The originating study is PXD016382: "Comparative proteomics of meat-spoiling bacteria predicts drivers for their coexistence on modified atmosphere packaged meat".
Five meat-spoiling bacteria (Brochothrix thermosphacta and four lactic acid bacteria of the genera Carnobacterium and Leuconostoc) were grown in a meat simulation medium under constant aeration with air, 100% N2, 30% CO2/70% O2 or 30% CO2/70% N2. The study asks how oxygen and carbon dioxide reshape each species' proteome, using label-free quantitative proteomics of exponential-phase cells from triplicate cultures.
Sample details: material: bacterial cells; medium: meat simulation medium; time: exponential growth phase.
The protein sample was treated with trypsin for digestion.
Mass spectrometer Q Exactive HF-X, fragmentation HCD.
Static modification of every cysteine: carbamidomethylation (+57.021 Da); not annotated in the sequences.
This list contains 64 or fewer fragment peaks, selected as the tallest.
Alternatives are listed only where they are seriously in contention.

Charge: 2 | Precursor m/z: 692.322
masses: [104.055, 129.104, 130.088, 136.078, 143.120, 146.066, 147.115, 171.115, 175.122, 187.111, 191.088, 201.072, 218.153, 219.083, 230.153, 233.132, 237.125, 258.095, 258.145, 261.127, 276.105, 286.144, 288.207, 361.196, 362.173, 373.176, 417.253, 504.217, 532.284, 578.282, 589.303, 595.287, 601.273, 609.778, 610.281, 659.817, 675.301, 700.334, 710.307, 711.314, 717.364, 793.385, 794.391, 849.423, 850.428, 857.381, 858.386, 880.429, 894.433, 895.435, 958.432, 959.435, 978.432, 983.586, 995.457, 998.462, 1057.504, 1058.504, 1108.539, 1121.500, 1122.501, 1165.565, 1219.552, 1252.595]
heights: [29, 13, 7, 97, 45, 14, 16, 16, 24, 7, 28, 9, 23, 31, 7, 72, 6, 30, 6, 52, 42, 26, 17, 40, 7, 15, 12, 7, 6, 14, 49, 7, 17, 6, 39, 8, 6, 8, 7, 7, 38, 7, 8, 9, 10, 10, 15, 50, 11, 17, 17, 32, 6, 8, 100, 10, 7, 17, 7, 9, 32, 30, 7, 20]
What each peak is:
175.122,y(1)
288.207,y(2)
417.253,y(3)
532.284,y(4)
589.303,y(5)
717.364,y(6)
880.429,y(7)
995.457,y(8)
1108.539,y(9)
1165.565,y(10)
1252.595,y(11)
219.083,b(2)
276.105,b(3)
504.217,b(5)
700.334,y(6)-NH3
978.432,y(8)-NH3
201.072,b(2)-H2O
258.095,b(3)-H2O
191.088,a(2)
143.120,internal GI-CO
171.115,internal GI
286.144,internal GID
373.176,internal SGID
104.055,imm M
136.078,imm Y
Peptide call: MSGIDYQGDEIR
Posterior probability: 99%
Modifications: none | Elemental formula: C57H90N16O22S | Intensity explained: 55% | Bond coverage: 11 of 11 | Protein: Potassium-transporting ATPase ATP-binding subunit (kdpB, A0A2X0RXI4) | Taxon: Brochothrix thermosphacta | Neutral mass: 1382.629 Da | Stretches of unproven order: none
Another precursor seems to contribute: YPYTFDM[Oxidation]TEAK (2+, m/z 691.31): y(1) 147.115, y(2) 218.153, b(2) 261.127, y(5) 595.287, y(7) 857.381, y(8) 958.432, y(9) 1121.500